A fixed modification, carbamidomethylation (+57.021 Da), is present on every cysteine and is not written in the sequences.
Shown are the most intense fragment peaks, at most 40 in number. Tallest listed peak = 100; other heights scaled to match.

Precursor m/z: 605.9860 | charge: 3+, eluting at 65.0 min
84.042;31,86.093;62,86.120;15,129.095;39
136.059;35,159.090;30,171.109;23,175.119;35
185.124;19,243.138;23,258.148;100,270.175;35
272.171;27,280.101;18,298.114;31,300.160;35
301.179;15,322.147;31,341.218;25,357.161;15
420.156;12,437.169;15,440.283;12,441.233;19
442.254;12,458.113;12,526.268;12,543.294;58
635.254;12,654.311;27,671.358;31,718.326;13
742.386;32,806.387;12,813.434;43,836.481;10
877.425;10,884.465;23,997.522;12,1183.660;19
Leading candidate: GVLAVEWLAAAQGLDM[Oxidation]R (confidence 0.99)
Modifications: oxidation on M16
Monoisotopic mass: 1814.9349 Da
Precursor mass error: +0.7 ppm
Explained intensity: 39%
Bonds covered: 8 of 16
Measured neutral mass: 1814.936 Da
Labelled peaks: y1 175.119, y2 322.147, y3 437.169, y7 806.387, y8 877.425, b3 270.175, b4 341.218, b5 440.283, y3-NH3 420.156, y5-CH4SO 543.294, y6-NH3 718.326, y7-CH4SO 742.386, y9-CH4SO 884.465, int AVE 300.160, E-H2O immonium 84.042, W immonium 159.090

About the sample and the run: The digestion used trypsin.